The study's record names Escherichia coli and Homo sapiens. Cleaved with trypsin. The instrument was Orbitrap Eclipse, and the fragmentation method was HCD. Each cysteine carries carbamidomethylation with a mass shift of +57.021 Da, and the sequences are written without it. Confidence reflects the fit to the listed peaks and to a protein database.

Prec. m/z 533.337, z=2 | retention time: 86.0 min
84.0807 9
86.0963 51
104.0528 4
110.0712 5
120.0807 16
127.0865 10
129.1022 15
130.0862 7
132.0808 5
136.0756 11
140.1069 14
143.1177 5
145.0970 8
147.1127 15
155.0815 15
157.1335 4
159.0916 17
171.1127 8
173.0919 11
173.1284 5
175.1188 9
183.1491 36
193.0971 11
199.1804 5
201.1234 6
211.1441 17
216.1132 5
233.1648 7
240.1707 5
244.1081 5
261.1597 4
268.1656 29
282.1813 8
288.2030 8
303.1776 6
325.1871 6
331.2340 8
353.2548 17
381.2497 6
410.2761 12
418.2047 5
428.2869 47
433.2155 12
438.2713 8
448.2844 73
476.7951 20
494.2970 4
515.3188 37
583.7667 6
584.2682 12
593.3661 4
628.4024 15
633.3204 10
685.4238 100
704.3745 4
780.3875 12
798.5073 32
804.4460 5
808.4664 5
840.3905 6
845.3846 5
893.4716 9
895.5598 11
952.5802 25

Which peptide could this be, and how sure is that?
  IGPLGLSPK[Propionyl]K 90%

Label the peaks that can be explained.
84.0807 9 immonium K-NH3
86.0963 51 immonium L/I
104.0528 4 none
110.0712 5 none
120.0807 16 none
127.0865 10 internal GP-CO
129.1022 15 y1-H2O
130.0862 7 y1-NH3
132.0808 5 none
136.0756 11 none
140.1069 14 none
143.1177 5 a2
145.0970 8 none
147.1127 15 y1
155.0815 15 internal GP
157.1335 4 none
159.0916 17 none
171.1127 8 b2
173.0919 11 none
173.1284 5 internal LS-CO
175.1188 9 none
183.1491 36 internal PL-CO
193.0971 11 none
199.1804 5 none
201.1234 6 internal LS
211.1441 17 internal PL
216.1132 5 none
233.1648 7 none
240.1707 5 a3
244.1081 5 none
261.1597 4 none
268.1656 29 b3
282.1813 8 internal PK[Propionyl]
288.2030 8 none
303.1776 6 none
325.1871 6 internal GPLG
331.2340 8 y2
353.2548 17 a4
381.2497 6 b4
410.2761 12 y3-H2O
418.2047 5 none
428.2869 47 y3
433.2155 12 none
438.2713 8 b5
448.2844 73 y8(2+)
476.7951 20 y9(2+)
494.2970 4 none
515.3188 37 y4
583.7667 6 none
584.2682 12 none
593.3661 4 none
628.4024 15 y5
633.3204 10 none
685.4238 100 y6
704.3745 4 none
780.3875 12 none
798.5073 32 y7
804.4460 5 none
808.4664 5 none
840.3905 6 none
845.3846 5 none
893.4716 9 none
895.5598 11 y8
952.5802 25 y9

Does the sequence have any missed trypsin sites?
The peptide contains none.

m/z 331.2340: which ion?
m/z 331.2340: y2, the last 2 residues (KK), charge 1+.